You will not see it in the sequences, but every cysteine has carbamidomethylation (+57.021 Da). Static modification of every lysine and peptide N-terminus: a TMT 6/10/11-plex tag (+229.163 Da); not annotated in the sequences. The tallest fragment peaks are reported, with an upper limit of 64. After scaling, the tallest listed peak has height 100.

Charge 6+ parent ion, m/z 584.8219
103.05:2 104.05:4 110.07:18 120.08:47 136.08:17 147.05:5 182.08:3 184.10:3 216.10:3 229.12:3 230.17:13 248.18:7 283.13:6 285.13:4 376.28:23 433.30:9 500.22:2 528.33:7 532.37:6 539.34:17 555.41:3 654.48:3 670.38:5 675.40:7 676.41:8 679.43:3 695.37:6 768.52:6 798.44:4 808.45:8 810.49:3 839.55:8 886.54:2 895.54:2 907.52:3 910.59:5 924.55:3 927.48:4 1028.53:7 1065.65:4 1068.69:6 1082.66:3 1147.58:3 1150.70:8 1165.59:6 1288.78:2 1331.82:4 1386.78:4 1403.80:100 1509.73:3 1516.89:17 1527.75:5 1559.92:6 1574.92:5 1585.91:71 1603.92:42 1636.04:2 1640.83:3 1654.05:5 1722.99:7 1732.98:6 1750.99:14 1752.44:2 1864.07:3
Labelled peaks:
| m/z | ion |
|---|---|
| 376.28 | y1 +K |
| 539.34 | y2 +Y |
| 670.38 | y3 +M |
| 798.44 | y4 +Q |
| 927.48 | y5 +E |
| 1028.53 | y6 +T |
| 1165.59 | y7 +H |
| 1527.75 | y10 +TNF |
| 1640.83 | y11 +I |
| 1068.69 | b5 |
| 1288.78 | b7 +GY |
| 1403.80 | b8 +D |
| 1516.89 | b9 +I |
| 1603.92 | b10 +S |
| 1750.99 | b11 +F |
| 1864.07 | b12 +L |
| 1147.58 | y7-H2O |
| 1509.73 | y10-H2O |
| 1386.78 | b8-NH3 |
| 1585.91 | b10-H2O |
| 1732.98 | b11-H2O |
| 1722.99 | a11 |
| 216.10 | int. TN |
| 229.12 | int. VE |
| 285.13 | int. FH |
| 500.22 | int. TNFH |
| 104.05 | M immonium |
| 110.07 | H immonium |
| 120.08 | F immonium |
| 136.08 | Y immonium |
| 230.17 | whole tag |
Putative peptide: RKPVEGYDISFLITNFHTEQMYK (prob. 99%)
Modified residues: only the fixed ones
Bonds covered: 15 of 22
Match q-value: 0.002
Protein's organism: Homo sapiens
Neutral mass: 3502.888 Da

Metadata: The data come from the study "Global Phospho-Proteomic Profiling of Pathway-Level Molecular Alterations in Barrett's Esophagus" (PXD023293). The sample derives from Homo sapiens. Sample conditions: material: esophageal biopsy; multiplexed: Barrett's esophagus, paired adjacent normal and non-Barrett's control biopsies. Digestion: trypsin. Instrument of acquisition: Q Exactive HF-X. Where isotope peaks gave a fragment's charge, it was converted to its singly charged m/z.